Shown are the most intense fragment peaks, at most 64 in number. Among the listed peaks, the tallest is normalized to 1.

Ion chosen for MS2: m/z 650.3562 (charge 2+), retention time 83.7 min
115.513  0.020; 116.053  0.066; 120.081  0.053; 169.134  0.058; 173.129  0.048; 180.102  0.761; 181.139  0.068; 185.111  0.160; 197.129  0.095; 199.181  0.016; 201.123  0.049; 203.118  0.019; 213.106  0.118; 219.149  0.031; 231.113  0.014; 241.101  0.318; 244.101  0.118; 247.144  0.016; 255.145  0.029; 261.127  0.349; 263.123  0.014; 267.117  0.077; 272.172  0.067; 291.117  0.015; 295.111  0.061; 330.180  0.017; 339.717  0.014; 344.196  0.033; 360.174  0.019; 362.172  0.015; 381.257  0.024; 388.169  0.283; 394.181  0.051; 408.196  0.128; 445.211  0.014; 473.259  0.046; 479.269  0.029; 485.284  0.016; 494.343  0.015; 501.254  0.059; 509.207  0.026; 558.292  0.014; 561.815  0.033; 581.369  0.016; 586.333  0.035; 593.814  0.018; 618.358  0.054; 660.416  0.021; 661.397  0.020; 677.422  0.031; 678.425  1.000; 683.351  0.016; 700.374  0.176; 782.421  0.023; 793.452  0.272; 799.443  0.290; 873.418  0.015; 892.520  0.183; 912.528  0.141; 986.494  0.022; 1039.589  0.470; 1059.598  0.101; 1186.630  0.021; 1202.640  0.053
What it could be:
1. IM[+15.9949]FVDPSLTVR[+6.0201] - firm, 99%
Theoretical neutral mass: 1298.7000 Da
Matched intensity: 51%
Bonds covered: 9 of 10
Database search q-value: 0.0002
Fragment matches:
ion	m/z
F immonium	120.08
int(SL-CO)	173.13
y1	181.14
b2-CH4SO	197.13
int(SL)	201.12
int(FV-CO)	219.15
int(FV)	247.14
b2	261.13
int(M[+15.9949]F-CO)	267.12
int(M[+15.9949]F)	295.11
y6 2+	339.72
b3-CH4SO	344.20
int(FVD)	362.17
y3	381.26
int(M[+15.9949]FV)	394.18
b3	408.20
y4	494.34
int(M[+15.9949]FVD)	509.21
b5-CH4SO	558.29
y10-CH4SO 2+	561.82
y5	581.37
y10 2+	593.81
precursor-CH4SO 2+	618.36
y6-H2O	660.42
y6-NH3	661.40
y6	678.43
y7	793.45
y8	892.52
y9	1039.59
y10	1186.63

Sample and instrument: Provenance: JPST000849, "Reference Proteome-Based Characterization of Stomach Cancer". The sample was taken from Homo sapiens. Sample details: strain: SNU-1; material: cells; health: stomach cancer; fraction: fraction 7. Digestion of the proteins employed trypsin. Instrument and fragmentation method: Q Exactive, HCD.